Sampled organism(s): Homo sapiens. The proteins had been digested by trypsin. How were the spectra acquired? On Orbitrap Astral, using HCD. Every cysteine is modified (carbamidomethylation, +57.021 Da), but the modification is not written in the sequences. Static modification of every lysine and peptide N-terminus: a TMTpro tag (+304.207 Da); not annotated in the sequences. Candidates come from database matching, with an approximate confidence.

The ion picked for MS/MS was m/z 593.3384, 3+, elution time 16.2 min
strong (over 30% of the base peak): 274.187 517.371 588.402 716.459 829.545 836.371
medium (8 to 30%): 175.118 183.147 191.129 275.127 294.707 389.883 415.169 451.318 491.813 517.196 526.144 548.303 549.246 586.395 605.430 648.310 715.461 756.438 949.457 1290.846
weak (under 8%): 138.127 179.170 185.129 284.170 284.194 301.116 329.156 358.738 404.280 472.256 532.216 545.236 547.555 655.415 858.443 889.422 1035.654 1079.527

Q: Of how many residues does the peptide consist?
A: The peptide is 13 residues long.

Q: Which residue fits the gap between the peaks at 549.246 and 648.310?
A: The interval measures 99.064 and matches valine (V), residue mass 99.068.

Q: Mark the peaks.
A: y7 at 836.37, y2 at 274.19, b3 at 588.40, b5 at 829.55, b4 at 716.46, b2 at 517.37, y4 at 549.25, y8 at 949.46, y4^2+ at 275.13, y1 at 175.12, y5 at 648.31, int(LLG) at 284.19, y4-17 at 532.22, b1 at 404.28, int(LA) at 185.13

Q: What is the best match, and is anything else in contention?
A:
1) VLAQLLGMVCDVR, 0.99

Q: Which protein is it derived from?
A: V-type proton ATPase subunit G 2 (ATP6V1G2, O95670), residues 95 to 107.

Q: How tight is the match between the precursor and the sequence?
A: Error in ppm: +1.1 (calculated m/z 593.3378).